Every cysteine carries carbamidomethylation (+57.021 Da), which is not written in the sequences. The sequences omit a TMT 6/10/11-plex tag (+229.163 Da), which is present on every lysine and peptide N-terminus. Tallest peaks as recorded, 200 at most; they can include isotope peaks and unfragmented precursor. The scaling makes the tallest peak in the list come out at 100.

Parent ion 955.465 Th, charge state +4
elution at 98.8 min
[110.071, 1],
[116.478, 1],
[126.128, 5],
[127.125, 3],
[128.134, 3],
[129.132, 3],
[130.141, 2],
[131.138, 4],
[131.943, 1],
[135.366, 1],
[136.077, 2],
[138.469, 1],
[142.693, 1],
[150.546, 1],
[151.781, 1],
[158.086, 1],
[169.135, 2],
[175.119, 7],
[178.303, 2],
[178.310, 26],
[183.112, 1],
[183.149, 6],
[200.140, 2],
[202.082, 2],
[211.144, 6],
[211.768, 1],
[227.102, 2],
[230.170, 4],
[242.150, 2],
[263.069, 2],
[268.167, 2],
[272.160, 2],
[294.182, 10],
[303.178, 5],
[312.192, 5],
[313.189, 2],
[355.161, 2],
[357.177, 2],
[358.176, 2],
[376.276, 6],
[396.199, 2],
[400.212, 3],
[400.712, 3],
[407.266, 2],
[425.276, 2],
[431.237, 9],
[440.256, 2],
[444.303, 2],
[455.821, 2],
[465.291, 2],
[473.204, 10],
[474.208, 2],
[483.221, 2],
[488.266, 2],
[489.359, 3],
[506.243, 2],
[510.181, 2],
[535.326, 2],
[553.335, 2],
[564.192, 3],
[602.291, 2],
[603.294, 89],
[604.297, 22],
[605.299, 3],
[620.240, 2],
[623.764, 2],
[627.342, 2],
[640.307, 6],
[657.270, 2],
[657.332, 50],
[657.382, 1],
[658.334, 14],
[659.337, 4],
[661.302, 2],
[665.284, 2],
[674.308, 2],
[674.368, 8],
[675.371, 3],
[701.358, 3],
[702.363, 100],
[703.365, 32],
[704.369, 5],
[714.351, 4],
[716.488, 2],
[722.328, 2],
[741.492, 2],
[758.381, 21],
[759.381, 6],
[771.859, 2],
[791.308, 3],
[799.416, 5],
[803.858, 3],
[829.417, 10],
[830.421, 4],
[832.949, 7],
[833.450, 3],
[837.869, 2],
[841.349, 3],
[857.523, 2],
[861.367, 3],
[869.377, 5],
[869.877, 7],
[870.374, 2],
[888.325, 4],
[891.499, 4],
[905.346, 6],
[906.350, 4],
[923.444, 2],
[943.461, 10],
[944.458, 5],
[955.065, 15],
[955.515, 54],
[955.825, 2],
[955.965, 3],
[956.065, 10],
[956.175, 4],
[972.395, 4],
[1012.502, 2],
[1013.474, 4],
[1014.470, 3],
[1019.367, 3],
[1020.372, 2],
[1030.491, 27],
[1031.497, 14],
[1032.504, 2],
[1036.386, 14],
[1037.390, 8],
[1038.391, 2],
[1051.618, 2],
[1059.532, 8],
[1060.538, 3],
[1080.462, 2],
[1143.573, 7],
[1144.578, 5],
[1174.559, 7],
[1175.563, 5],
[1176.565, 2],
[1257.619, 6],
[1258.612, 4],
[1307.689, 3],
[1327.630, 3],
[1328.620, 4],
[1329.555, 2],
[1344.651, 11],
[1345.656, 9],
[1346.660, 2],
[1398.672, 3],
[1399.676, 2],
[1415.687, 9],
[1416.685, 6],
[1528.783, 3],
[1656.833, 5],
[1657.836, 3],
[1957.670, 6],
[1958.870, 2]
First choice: GGSGDVPPYDM[Oxidation]GNNMPLTIGALASNLSNATPEQQR isolated at M+1 - 95%
Modifications: oxidation on M11; Elemental formula: C157[13C]4H258N45[15N]O57S2; Intensity explained: 67%; Bond coverage: 19 of 34; Stretches of unproven order: G1-G4, P8-Y9, M11-I19, G20-A21, P31-Q33
Marked peaks: 175.119 y1, 303.178 y2, 657.332 y5, 758.381 y6, 829.417 y7, 943.461 y8, 1030.491 y9, 1143.573 y10, 1257.619 y11, 1344.651 y12, 1415.687 y13, 1528.783 y14, 1656.833 y16, 488.266 b4, 603.294 b5, 702.363 b6, 799.416 b7, 1059.532 b9, 1174.559 b10, 640.307 y5-NH3, 1013.474 y9-NH3, 1327.630 y12-NH3, 1398.672 y13-NH3, 674.368 a6, 183.149 internal PL-CO, 202.082 internal SN, 211.144 internal PL, 227.102 internal PE, 242.150 internal IGA, 263.069 internal DM[Oxidation], 272.160 internal TIG, 294.182 internal VPP, 312.192 internal PLT, 313.189 internal GALA, 355.161 internal PEQ, 358.176 internal PPY, 425.276 internal PLTI, 473.204 internal PPYD, 483.221 internal PEQQ, 553.335 internal PLTIGA, 620.240 internal PPYDM[Oxidation], 136.077 imm. Y, 230.170 whole tag, 126.128 reporter, 127.125 reporter, 128.134 reporter, 129.132 reporter, 130.141 reporter, 131.138 reporter, 474.208 internal PPYD M+1, 604.297 b5 M+1, 605.299 b5 M+2, 658.334 y5 M+1, 659.337 y5 M+2, 675.371 a6 M+1, 703.365 b6 M+1, 704.369 b6 M+2, 759.381 y6 M+1, 830.421 y7 M+1, 944.458 y8 M+1, 1014.470 y9-NH3 M+1, 1031.497 y9 M+1, 1032.504 y9 M+2, 1060.538 b9 M+1, 1144.578 y10 M+1, 1175.563 b10 M+1, 1176.565 b10 M+2, 1258.612 y11 M+1, 1345.656 y12 M+1, 1346.660 y12 M+2, 1399.676 y13-NH3 M+1, 1416.685 y13 M+1, 1657.836 y16 M+1

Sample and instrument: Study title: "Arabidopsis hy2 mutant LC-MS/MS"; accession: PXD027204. Source organism: Arabidopsis thaliana. Recorded for this sample: strain: Col-4; material: seedlings; genotype: wild type; medium: half-strength Murashige and Skoog, 1% sucrose, agar; fraction: 5. Proteins were cut into peptides with trypsin. Measured on Orbitrap Fusion Lumos (HCD).